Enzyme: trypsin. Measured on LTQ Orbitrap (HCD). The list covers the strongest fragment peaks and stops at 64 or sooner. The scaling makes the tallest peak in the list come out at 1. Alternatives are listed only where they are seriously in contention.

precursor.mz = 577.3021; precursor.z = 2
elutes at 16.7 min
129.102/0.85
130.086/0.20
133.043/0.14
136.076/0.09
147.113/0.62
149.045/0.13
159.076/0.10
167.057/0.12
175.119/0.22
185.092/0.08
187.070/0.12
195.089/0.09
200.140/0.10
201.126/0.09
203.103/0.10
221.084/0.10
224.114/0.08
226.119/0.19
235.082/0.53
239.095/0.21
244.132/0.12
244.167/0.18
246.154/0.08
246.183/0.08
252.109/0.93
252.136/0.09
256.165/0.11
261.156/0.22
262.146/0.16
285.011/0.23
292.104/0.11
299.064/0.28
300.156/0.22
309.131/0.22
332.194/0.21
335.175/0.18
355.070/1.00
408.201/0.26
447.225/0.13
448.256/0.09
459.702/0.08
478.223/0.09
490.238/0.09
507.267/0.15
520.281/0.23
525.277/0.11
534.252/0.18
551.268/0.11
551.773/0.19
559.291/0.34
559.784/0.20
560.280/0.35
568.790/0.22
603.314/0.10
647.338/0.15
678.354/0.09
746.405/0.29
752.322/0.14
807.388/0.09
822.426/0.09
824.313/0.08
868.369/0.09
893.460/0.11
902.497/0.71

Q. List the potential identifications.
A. NHGVVLSDANK
Reliability: firm

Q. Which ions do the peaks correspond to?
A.
147.113	y_1 +K
261.156	y_2 +N
332.194	y_3 +A
447.225	y_4 +D
534.252	y_5 +S
647.338	y_6 +L
746.405	y_7 +V
902.497	y_9 +GV
520.281	y_10++ +H
252.109	b_2 +NH
309.131	b_3 +G
408.201	b_4 +V
507.267	b_5 +V
893.460	b_9
129.102	y_1-H2O
130.086	y_1-NH3
244.132	y_2-NH3
235.082	b_2-NH3
292.104	b_3-NH3
490.238	b_5-NH3
224.114	a_2
568.790	precursor-NH3++
159.076	internal-DA-CO
187.070	internal-DA
195.089	internal-HG
201.126	internal-LS
256.165	internal-GVV